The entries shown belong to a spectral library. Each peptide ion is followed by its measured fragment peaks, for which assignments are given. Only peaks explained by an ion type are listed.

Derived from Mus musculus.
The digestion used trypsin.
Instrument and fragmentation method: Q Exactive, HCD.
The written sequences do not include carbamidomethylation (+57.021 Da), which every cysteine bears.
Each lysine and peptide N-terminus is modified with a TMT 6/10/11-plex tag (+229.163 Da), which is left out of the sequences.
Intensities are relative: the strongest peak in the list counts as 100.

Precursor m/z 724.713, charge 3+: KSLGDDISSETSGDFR
112.09 ... 3% "immonium R-NH3"
120.08 ... 14% "immonium F"
158.09 ... 8% "y1-NH3"
175.12 ... 20% "y1"
201.12 ... 2% "internal-SL"
230.17 ... 28% "whole tag"
294.22 ... 4% "b1(2+)"
305.16 ... 12% "y2-NH3"
322.19 ... 100% "y2"
337.73 ... 11% "b2(2+)"
394.28 ... 4% "b3(2+)"
422.79 ... 5% "b4(2+)"
480.30 ... 33% "b5(2+)"
528.81 ... 3% "b6-H2O(2+)"
537.81 ... 76% "b6(2+)"
581.27 ... 2% "y5"
587.43 ... 4% "b1"
594.36 ... 5% "b7(2+)"
594.86 ... 5% "b7(2+) 13C"
628.87 ... 7% "b8-H2O(2+)"
637.87 ... 6% "b8(2+)"
681.39 ... 3% "b9(2+)"
681.89 ... 4% "b9(2+) 13C"
682.31 ... 5% "y6"
745.91 ... 4% "b10(2+)"
898.39 ... 3% "y8"
925.97 ... 4% "b14(2+)"
985.42 ... 5% "y9"
986.42 ... 5% "y9 13C"
1074.62 ... 6% "b6"
1098.50 ... 5% "y10"
Reliability: 99%